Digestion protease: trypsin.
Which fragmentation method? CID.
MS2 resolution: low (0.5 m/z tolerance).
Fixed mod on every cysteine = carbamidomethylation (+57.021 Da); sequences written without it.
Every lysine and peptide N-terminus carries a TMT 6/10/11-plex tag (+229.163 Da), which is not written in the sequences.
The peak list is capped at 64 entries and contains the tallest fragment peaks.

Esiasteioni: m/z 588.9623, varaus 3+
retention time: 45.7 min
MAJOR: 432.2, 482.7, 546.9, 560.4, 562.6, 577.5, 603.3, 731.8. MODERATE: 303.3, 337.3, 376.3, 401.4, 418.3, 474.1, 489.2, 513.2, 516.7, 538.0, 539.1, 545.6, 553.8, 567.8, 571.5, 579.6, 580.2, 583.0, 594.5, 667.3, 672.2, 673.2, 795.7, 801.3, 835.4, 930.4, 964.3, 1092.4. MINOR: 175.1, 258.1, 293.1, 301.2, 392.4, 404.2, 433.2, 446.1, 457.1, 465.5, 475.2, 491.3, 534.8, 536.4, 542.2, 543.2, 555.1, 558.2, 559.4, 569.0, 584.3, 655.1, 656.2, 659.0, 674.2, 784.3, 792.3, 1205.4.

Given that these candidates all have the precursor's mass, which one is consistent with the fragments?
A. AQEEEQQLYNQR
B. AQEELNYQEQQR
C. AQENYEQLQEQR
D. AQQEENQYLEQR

C, namely AQENYEQLQEQR. Series b and y, matched ions: 6 for A, 6 for B, 18 for C and 6 for D.

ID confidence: confident, 99%
Fragment annotation: 175.1: y1, 301.2: b1, 303.3: y2, 337.3: y5++, 401.4: y6++, 432.2: y3, 433.2: y3 isotope, 465.5: y7++, 474.1: b6-H2O++ or b6-NH3++, 482.7: b6++, 542.2: y4-H2O, 543.2: y4-NH3, 546.9: b7++, 558.2: b3, 560.4: y4, 583.0: p-H2O+++, 603.3: b8++, 656.2: y5-NH3, 667.3: b9++, 672.2: b4, 673.2: y5, 674.2: y5 isotope, 731.8: b10++, 784.3: y6-NH3, 795.7: b11++, 801.3: y6, 835.4: b5, 930.4: y7, 964.3: b6, 1092.4: b7, 1205.4: b8